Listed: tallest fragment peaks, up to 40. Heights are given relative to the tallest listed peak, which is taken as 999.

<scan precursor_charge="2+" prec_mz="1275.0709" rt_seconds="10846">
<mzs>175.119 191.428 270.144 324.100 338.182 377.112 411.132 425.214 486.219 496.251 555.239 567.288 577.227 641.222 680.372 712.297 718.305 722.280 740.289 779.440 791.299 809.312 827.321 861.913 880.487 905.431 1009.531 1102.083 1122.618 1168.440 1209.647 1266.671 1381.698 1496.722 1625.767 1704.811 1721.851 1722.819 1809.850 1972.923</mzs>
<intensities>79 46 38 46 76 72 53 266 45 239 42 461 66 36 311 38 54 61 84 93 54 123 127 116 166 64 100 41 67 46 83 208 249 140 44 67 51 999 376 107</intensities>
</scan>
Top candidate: VTSEC(cam)YSPEDN(deam)GSLETVIAASYR, confident
Chemical formula: C107H165N27O43S | Precursor mass error: -0.1 ppm | Intensity explained: 93% | Backbone bonds with an ion: 18 of 22 | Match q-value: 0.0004 | Observed mass: 2548.127 Da | Order not fixed by the main ion series: V1-C5
Fragment assignments: 175.119 y1, 338.182 y2, 425.214 y3, 496.251 y4, 567.288 y5, 680.372 y6, 779.440 y7, 880.487 y8, 1009.531 y9, 1122.618 y10, 1209.647 y11, 1266.671 y12, 1381.698 y13, 1496.722 y14, 1625.767 y15, 1722.819 y16, 861.913 y16(2+), 1809.850 y17, 905.431 y17(2+), 1972.923 y18, 577.227 b5, 740.289 b6, 827.321 b7, 1168.440 b10, 1704.811 y16-18, 270.144 b3-18, 722.280 b6-18, 809.312 b7-18, 712.297 a6, 324.100 int(C(cam)Y), 377.112 int(SEC(cam)), 411.132 int(C(cam)YS)

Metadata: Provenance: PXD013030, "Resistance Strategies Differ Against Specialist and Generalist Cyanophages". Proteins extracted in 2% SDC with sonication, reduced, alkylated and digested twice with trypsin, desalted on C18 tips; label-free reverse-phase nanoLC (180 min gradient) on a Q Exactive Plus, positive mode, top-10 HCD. Sample conditions: organism: Synechococcus; treatment: cyanophage infection. Peptides were generated by digestion with trypsin. The experiment used HCD for fragmentation.